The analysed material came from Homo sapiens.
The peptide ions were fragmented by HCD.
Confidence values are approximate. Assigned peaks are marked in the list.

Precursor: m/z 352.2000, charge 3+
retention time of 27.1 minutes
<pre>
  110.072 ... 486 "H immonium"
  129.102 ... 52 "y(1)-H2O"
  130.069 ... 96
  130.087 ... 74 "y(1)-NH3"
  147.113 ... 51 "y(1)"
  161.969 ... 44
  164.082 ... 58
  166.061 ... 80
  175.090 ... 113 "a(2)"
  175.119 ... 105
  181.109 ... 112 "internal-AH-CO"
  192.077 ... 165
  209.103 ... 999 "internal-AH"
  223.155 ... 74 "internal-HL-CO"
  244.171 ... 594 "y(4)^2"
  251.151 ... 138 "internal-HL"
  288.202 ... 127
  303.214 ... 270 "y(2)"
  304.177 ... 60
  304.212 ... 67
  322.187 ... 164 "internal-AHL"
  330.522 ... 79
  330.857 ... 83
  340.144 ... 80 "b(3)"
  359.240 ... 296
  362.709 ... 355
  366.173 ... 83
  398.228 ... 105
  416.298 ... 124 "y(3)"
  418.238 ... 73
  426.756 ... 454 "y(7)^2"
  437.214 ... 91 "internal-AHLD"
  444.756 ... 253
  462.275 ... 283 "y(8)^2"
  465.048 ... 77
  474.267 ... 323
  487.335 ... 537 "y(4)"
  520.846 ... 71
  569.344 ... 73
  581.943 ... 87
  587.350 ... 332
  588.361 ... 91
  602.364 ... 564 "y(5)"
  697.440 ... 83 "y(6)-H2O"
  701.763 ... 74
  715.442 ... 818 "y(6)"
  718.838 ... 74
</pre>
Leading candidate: MAHLDAIRK, probability 0.99
Mods: none; Mass error: +2.7 ppm; Bond coverage: 8 of 8; From protein: Coiled-coil domain-containing protein 90B, mitochondrial (CCDC90B, Q9GZT6); Measured neutral mass: 1053.578 Da; Residues the ladder does not order: none